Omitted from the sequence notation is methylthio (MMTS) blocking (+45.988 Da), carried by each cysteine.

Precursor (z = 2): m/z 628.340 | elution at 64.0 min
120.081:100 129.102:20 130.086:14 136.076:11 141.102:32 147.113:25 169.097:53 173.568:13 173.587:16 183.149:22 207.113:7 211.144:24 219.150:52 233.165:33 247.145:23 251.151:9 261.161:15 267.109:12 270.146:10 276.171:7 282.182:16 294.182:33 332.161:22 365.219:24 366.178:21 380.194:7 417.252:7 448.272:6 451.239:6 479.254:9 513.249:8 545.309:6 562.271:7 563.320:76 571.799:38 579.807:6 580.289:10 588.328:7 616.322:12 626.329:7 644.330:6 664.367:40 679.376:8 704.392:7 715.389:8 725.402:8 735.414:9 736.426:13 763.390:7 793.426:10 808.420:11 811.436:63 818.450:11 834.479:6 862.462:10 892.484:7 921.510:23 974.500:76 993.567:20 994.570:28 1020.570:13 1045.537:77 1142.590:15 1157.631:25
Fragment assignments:
147.113,y1 +K
294.182,y2 +F
365.219,y3 +A
563.320,y5 +PT
664.367,y6 +T
811.436,y7 +F
974.500,y8 +Y
1045.537,y9 +A
1142.590,y10 +P
571.799,y10 2+
211.144,b2 +LP
282.182,b3 +A
129.102,y1-H2O
130.086,y1-NH3
276.171,y2-H2O
545.309,y5-H2O
793.426,y7-H2O
183.149,a2
141.102,internal PA-CO
169.097,internal PA
270.146,internal PTA
332.161,internal PAY
120.081,F immonium
136.076,Y immonium
Assignment: LPAYFTPTAFK
Confidence: 0.99
Formula: C63H90N12O15
Monoisotopic mass: 1254.6649 Da
Explained intensity: 62%
Bonds covered: 9 of 10
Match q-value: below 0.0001
Neutral mass: 1254.665 Da
Probable co-eluting peptide: VFVEHIHVLENSLAFK [z=3] - b2 247.145, y6 679.376, b6 725.402, y7 808.420, b7 862.462, y8 921.510, y9 1020.570, y10 1157.631

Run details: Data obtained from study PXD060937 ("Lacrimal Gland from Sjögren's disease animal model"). The specimen is from Mus musculus. Conditions of this sample: material: lacrimal gland; strain: NOR/LtJ (NOD-derived); health: Sjögren's disease model (dry eye); time: 38 weeks of age; extract: urea lysate, S-Trap tryptic digest. The digesting enzyme was trypsin. Instrument used: Orbitrap Fusion ETD. Fragmentation used: HCD.